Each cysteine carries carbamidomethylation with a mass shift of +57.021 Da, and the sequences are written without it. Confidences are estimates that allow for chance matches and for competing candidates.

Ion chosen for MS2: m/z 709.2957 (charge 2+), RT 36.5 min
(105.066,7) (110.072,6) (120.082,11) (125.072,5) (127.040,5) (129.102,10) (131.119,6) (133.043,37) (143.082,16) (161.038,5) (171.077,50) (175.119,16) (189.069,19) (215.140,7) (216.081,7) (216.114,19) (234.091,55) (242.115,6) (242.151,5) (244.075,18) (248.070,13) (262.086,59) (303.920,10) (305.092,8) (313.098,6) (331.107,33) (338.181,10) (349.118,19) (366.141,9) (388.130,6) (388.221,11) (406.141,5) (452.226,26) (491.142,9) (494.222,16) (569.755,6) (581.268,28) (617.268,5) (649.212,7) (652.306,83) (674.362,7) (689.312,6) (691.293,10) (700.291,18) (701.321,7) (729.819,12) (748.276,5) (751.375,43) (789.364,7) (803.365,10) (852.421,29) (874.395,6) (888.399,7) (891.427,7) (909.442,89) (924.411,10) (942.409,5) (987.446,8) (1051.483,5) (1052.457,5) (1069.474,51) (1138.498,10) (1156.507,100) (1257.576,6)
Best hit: CTSCGTVAENYR
Est. probability: 0.99
Could also be: -
Mods: only the fixed ones
Calculated monoisotopic mass: 1416.5762 Da
Bonds covered: 10 of 11
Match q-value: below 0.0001
Protein: NAD-dependent protein deacylase sirtuin-5, mitochondrial (Sirt5, Q8K2C6)
Location: 166-177
Neutral mass: 1416.577 Da
Labelled peaks: 133.043 -> a1 | 175.119 -> y1 | 234.091 -> a2 | 244.075 -> b2-H2O | 248.070 -> int(SC) | 262.086 -> b2 | 305.092 -> int(SCG) | 331.107 -> b3-H2O | 338.181 -> y2 | 349.118 -> b3 | 406.141 -> int(TSCG) | 452.226 -> y3 | 491.142 -> b4-H2O | 569.755 -> y10-H2O++ | 581.268 -> y4 | 649.212 -> b6-H2O | 652.306 -> y5 | 700.291 -> precursor-H2O++ | 748.276 -> b7-H2O | 751.375 -> y6 | 852.421 -> y7 | 891.427 -> y8-H2O | 909.442 -> y8 | 1052.457 -> y9-NH3 | 1069.474 -> y9 | 1138.498 -> y10-H2O | 1156.507 -> y10

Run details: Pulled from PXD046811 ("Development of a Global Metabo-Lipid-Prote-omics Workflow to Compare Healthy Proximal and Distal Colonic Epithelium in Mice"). Derived from Mus musculus. Experimental condition: genotype: wild type; health: healthy. Digest: trypsin. Fragmentation was carried out by HCD, with Q Exactive HF-X as the instrument.